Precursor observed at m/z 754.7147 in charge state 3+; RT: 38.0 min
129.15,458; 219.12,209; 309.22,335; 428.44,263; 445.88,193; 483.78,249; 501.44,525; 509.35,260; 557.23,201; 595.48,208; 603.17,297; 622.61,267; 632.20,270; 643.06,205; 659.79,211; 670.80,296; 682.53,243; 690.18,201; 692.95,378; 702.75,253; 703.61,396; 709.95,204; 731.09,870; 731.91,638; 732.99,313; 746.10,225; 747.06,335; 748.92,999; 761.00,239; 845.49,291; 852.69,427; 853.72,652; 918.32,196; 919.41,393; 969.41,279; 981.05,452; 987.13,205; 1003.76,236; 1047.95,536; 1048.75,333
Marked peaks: 632.20 (y5), 603.17 (y10²⁺), 659.79 (y11²⁺ +N), 703.61 (y12²⁺ +S), 853.72 (y15²⁺ +ATK), 918.32 (y16²⁺ +E), 1003.76 (y18²⁺ +AT), 1047.95 (y19²⁺ +S), 731.09 (y20³⁺ +P), 557.23 (b6), 501.44 (b15³⁺), 682.53 (b19³⁺), 129.15 (y1-H2O), 309.22 (b4-H2O), 748.92 (precursor-H2O³⁺)
Ranked matches:
  APSATEATKSNSDLKEWQ[Deamidated]VAK - more likely than not, 70%
  another sequence or form - less likely, 30%
Precursor neutral mass: 2261.122 Da

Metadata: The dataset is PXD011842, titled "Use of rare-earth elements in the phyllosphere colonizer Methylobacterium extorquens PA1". Sample origin: Methylorubrum extorquens PA1. Sample details: strain: PA1; material: bacterial cells; setting: in planta (Arabidopsis thaliana phyllosphere). The proteins had been digested by trypsin. The fragmentation method was HCD, and the measurements were made on Orbitrap Fusion. Fragment tolerance: 0.5 m/z.